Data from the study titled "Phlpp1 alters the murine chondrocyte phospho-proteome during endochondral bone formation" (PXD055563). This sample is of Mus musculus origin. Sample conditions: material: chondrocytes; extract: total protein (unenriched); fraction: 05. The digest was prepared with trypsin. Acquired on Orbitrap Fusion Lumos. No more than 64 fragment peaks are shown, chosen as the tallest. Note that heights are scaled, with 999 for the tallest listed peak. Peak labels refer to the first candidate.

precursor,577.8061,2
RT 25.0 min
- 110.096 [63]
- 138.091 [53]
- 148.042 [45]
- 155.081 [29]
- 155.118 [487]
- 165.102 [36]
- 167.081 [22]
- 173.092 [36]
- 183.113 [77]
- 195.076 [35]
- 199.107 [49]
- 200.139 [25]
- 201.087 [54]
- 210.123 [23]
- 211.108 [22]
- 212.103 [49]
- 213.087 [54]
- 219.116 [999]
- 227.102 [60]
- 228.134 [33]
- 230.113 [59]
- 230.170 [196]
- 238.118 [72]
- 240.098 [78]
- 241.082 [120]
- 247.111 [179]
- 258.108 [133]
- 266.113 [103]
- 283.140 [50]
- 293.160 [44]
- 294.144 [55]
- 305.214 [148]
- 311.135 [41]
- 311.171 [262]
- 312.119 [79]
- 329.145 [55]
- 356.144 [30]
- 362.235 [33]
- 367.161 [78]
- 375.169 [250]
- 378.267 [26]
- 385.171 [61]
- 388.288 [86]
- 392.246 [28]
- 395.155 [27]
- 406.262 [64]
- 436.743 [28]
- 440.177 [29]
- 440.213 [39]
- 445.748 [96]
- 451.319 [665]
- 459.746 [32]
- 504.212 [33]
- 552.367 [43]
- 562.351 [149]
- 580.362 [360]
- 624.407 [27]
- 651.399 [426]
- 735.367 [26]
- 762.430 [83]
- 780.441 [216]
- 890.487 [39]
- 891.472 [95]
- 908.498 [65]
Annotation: y1 451.319; y2 580.362; y3 651.399; y4 780.441; y5 908.498; b2 247.111; b3 375.169; b4 504.212; y2-H2O 562.351; y4-H2O 762.430; y5-H2O 890.487; y5-NH3 891.472; y5-H2O^2 445.748; b2-CH4SO 183.113; b3-CH4SO 311.171; b4-CH4SO 440.213; a2 219.116; internal EA-CO 173.092; internal VQ-CO 200.139; internal EA 201.087; internal VQ 228.134; internal QE-CO 230.113; internal QE-H2O 240.098; internal QE 258.108; internal QEA-H2O 311.135; internal QEA 329.145; intact tag 305.214
Top candidate: M(ox)VQEAEK(tmtpro)
Confidence in the match: 0.99
PTMs: oxidation on M1 and a TMTpro tag on K7 | Calculated mass: 1153.5974 Da | Error: +0.2 ppm | Matched intensity: 67% | Cleavages seen: 5 of 6 | From protein: Heat shock cognate 71 kDa protein (Hspa8, P63017) | Protein positions: 518-524 | Species: Mus musculus | Residues whose order the peaks leave open: M1-V2